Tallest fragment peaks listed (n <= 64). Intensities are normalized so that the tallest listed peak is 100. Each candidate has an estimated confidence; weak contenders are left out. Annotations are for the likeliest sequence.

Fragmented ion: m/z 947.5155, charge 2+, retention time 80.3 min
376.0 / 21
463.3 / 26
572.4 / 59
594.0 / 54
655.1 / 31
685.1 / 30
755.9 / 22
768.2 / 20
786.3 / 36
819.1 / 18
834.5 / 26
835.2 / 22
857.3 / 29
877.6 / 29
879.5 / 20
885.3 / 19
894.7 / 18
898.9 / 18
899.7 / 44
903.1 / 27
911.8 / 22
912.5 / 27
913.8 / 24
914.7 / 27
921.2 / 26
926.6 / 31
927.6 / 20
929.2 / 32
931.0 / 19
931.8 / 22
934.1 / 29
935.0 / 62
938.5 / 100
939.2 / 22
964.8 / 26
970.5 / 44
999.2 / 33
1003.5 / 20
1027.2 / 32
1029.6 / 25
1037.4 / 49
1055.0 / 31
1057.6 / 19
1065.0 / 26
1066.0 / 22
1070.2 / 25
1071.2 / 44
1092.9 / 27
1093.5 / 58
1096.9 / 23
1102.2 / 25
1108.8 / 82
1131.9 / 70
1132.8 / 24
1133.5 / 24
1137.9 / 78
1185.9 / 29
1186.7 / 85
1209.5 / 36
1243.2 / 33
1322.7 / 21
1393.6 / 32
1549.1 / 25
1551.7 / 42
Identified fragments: y(5) at 594.0, y(9) at 1037.4, y(11) +TA at 1209.5, y(12) +I at 1322.7, y(13) +A at 1393.6, y(15) +SA at 1551.7, b(4) at 572.4, b(5) +I at 685.1, b(6) +T at 786.3, b(7) +A at 857.3, b(8) +L at 970.5, y(3)-NH3 at 376.0, precursor-H2O 2+ at 938.5, precursor-NH3 2+ at 939.2
Peptide call: [TMT6plex]-LSAAITALNSESNFAR - 99%
Monoisotopic mass: 1893.0159 Da; Share of listed intensity explained: 27%; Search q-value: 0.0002; Taxon: Mus musculus; Cleavage: one end was not made by the enzyme; Stretches of unproven order: S2-A3, N9-E11, S12-R16

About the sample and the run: organism=Mus musculus. The digest was prepared with trypsin. The technique used to fragment the peptides was CID. Fragment masses are of low resolution, good to about 0.5 m/z.